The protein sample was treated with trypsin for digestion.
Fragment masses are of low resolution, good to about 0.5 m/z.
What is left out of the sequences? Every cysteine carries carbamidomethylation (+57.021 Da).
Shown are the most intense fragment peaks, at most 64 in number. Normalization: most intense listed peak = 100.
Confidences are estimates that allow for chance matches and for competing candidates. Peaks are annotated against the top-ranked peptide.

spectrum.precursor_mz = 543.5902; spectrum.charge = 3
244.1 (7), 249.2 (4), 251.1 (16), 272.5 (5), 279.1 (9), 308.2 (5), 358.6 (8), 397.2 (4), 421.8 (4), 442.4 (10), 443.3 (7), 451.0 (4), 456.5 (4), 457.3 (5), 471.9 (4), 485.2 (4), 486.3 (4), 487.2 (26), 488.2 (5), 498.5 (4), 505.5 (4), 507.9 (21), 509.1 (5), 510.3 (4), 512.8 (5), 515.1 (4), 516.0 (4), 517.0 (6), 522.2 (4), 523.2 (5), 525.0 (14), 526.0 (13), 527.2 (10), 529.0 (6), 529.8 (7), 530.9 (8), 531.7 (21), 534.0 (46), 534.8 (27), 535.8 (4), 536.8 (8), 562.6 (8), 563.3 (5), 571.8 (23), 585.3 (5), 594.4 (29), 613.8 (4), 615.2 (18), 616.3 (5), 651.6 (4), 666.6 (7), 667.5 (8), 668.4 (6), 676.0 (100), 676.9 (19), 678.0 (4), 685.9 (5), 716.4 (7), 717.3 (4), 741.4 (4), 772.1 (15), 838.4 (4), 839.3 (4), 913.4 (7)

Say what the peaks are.
* 676.0 = y12++
* 594.4 = y11++
* 487.2 = y4
* 571.8 = b10++
* 507.9 = b8++
* 615.2 = y6
* 251.1 = a2
* 279.1 = b2
* 358.6 = y7++
* 913.4 = b7
* 716.4 = y7
* 529.8 = y10++
* 488.2 = y4 M+1
* 457.3 = b7++
* 616.3 = y6 M+1
* 717.3 = y7 M+1

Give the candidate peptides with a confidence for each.
DYYEDKVTAGPQSR 0.99

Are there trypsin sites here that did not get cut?
1, C-terminal to K6.

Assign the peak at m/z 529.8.
mz=529.8; ion=y10++; description=the last 10 residues (DKVTAGPQSR), charge 2+

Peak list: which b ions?
b2, b7, b8 and b10.

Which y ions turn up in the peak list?
y4, y6, y7, y10, y11 and y12.